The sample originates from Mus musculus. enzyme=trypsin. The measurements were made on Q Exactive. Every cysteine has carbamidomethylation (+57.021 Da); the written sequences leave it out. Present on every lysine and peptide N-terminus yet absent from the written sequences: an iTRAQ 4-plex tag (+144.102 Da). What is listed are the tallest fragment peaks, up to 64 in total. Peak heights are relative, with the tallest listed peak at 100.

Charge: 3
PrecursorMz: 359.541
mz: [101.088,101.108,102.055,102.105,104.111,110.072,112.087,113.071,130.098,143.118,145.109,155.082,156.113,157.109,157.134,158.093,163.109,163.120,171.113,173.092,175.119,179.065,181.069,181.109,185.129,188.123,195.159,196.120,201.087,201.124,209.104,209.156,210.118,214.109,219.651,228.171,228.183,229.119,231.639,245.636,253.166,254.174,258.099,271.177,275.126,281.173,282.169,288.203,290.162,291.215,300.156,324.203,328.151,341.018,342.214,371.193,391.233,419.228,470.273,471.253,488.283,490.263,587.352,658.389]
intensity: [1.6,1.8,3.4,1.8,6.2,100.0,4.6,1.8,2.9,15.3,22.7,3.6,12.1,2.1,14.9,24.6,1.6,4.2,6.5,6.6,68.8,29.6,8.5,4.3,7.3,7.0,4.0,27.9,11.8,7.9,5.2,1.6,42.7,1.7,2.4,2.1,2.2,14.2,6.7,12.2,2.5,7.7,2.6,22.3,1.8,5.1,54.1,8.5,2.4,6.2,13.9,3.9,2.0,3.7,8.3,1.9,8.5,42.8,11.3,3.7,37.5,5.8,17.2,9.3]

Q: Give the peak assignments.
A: immonium E (102.055), immonium H (110.072), immonium R-NH3 (112.087), int(AV-CO) (143.118), whole tag (145.109), y1-H2O (157.109), int(AL-CO) (157.134), y1-NH3 (158.093), int(AV) (171.113), int(EA-CO) (173.092), y1 (175.119), int(HA-CO) (181.109), int(AL) (185.129), int(EA) (201.087), int(VE-CO) (201.124), int(HA) (209.104), b2 2+ (210.118), int(VE) (229.119), b3 2+ (245.636), a1 (254.174), y2-NH3 (271.177), b1 (282.169), y2 (288.203), int(AVE) (300.156), y3-NH3 (342.214), int(AVEA) (371.193), a2 (391.233), b2 (419.228), y4-H2O (470.273), y4-NH3 (471.253), y4 (488.283), b3 (490.263), y5 (587.352), y6 (658.389)

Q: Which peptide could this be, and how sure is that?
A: HHAVEALR
ID confidence: very strong

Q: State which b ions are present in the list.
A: b1, b2 and b3.

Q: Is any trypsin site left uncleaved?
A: No, none.

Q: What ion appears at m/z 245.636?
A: For m/z 245.636, the assignment is b3 2+: the first 3 residues (HHA), charge 2+.